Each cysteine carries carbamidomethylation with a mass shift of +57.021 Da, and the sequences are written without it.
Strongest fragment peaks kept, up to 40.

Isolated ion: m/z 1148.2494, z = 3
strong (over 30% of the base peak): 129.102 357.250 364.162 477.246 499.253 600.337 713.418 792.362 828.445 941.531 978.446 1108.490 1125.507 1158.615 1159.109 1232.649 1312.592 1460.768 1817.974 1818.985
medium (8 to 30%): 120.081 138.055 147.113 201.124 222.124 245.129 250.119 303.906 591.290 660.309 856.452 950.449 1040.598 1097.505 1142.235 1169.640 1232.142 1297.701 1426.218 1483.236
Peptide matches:
* LHNLNSN(deam)WFPEGSKPFIYQEVIDLGGEPIK (confidence 70%)
* LHNLN(deam)SNWFPEGSKPFIYQEVIDLGGEPIK (confidence 25%)
The doubt is over which residue is modified.
Neutral mass: 3441.726 Da
Assigned peaks under the best match:
120.081 → imm F
129.102 → y1-18
147.113 → y1
357.250 → y3
499.253 → int. PEGSK
600.337 → y6
713.418 → y7
828.445 → y8
941.531 → y9
1040.598 → y10
1142.235 → parent-18^3
1158.615 → y21^2
1159.109 → y21^2 iso1
1169.640 → y11
1232.142 → y22^2
1232.649 → y22^2 iso1
1297.701 → y12
1426.218 → y25^2
1460.768 → y13
1483.236 → y26^2
1817.974 → y16
1818.985 → y16 iso1

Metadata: Sample: Homo sapiens. Sample details: material: stimulated saliva; extract: LysC and trypsin digest; method: nano-LC C18 reversed phase, Q Exactive HF, top12 DDA HCD. Proteolysis was carried out with trypsin. Fragmentation type: HCD.